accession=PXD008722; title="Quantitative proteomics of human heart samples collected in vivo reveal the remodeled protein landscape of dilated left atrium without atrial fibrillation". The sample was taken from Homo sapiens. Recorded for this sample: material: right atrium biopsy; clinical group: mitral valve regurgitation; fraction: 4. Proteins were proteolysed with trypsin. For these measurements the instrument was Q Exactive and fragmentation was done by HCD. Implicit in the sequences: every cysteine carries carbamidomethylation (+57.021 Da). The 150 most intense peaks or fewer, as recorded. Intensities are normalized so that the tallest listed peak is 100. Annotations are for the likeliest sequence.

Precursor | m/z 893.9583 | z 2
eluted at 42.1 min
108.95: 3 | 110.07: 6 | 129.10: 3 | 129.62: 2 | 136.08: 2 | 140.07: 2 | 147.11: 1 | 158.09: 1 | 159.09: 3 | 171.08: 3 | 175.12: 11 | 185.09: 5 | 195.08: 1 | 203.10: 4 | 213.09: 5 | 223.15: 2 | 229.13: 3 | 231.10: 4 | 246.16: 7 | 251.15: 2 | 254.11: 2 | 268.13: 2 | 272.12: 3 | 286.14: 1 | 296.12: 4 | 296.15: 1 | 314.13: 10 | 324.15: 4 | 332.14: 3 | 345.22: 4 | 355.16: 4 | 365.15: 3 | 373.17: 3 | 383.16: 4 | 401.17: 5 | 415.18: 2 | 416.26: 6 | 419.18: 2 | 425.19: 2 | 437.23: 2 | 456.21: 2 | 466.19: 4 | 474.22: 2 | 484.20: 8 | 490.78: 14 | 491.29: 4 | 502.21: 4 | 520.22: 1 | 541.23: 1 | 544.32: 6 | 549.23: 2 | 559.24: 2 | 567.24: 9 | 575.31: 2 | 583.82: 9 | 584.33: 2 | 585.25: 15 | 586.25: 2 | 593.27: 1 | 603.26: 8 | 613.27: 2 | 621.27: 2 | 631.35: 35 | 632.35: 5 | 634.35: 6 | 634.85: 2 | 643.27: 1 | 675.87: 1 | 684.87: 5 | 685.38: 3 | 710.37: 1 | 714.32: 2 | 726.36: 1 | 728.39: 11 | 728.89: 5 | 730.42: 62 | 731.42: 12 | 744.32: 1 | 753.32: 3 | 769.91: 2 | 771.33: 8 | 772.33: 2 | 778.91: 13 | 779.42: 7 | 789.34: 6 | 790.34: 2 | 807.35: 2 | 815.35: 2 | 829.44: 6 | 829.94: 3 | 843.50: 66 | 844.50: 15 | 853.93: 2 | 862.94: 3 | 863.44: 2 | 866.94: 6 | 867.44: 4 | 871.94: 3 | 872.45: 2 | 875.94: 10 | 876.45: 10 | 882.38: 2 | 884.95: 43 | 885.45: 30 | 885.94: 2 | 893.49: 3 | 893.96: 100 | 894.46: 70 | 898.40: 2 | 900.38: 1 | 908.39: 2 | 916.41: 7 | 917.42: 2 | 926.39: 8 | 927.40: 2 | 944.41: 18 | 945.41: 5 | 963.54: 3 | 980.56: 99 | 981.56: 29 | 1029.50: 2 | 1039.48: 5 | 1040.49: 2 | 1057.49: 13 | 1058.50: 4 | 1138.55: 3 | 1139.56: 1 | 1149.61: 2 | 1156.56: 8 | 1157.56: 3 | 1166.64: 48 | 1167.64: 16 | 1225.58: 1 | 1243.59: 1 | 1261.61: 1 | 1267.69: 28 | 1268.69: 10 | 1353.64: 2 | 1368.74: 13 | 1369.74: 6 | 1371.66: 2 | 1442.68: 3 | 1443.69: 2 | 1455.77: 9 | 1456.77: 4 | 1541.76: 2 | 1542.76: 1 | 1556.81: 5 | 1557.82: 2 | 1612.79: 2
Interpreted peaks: y1 175.12; y2 246.16; y3 345.22; y4 416.26; y5 544.32; y6 631.35; y7 730.42; y8 843.50; y9 980.56; y9 2+ 490.78; y10 1166.64; y10 2+ 583.82; y11 1267.69; y11 2+ 634.35; y12 1368.74; y12 2+ 684.87; y13 1455.77; y13 2+ 728.39; y14 1556.81; y14 2+ 778.91; y15 2+ 829.44; b2 231.10; b3 332.14; b4 419.18; b5 520.22; b6 621.27; b7 807.35; b8 944.41; b9 1057.49; b10 1156.56; b11 1243.59; b12 1371.66; b13 1442.68; b14 1541.76; b15 1612.79; y1-NH3 158.09; y2-NH3 229.13; y9-NH3 963.54; y10-NH3 1149.61; y10-NH3 2+ 575.31; y12-H2O 2+ 675.87; y14-H2O 2+ 769.91; b2-H2O 213.09; b3-H2O 314.13; b4-H2O 401.17; b5-H2O 502.21; b6-H2O 603.26; b7-H2O 789.34; b8-H2O 926.39; b9-H2O 1039.48; b10-H2O 1138.55; b11-H2O 1225.58; b12-H2O 1353.64; a2 203.10; a6 593.27; a8 916.41; a9 1029.50; p-H2O 2+ 884.95; p 2+ 893.96; HI-CO internal 223.15; HI internal 251.15; WH-CO internal 296.15; WH internal 324.15; TWH internal 425.19; WHI internal 437.23; Imm-H 110.07; Imm-W 159.09; y9 2+ M+1 491.29; y6 M+1 632.35; y11 2+ M+1 634.85; y12 2+ M+1 685.38; y13 2+ M+1 728.89; y7 M+1 731.42; y14 2+ M+1 779.42; b7-H2O M+1 790.34; y15 2+ M+1 829.94; y8 M+1 844.50; p-H2O 2+ M+1 885.45; p 2+ M+1 894.46; a8 M+1 917.42; b8-H2O M+1 927.40; b8 M+1 945.41; y9 M+1 981.56; b9-H2O M+1 1040.49; b9 M+1 1058.50; b10-H2O M+1 1139.56; b10 M+1 1157.56; y10 M+1 1167.64; y11 M+1 1268.69; y12 M+1 1369.74; b13 M+1 1443.69; y13 M+1 1456.77; b14 M+1 1542.76; y14 M+1 1557.82
Possible sequences:
1. ETTSTTWHIVSQAVAR, probability 0.99
Modifications: none
Molecular formula: C77H123N23O26
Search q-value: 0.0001
Stretches of unproven order: none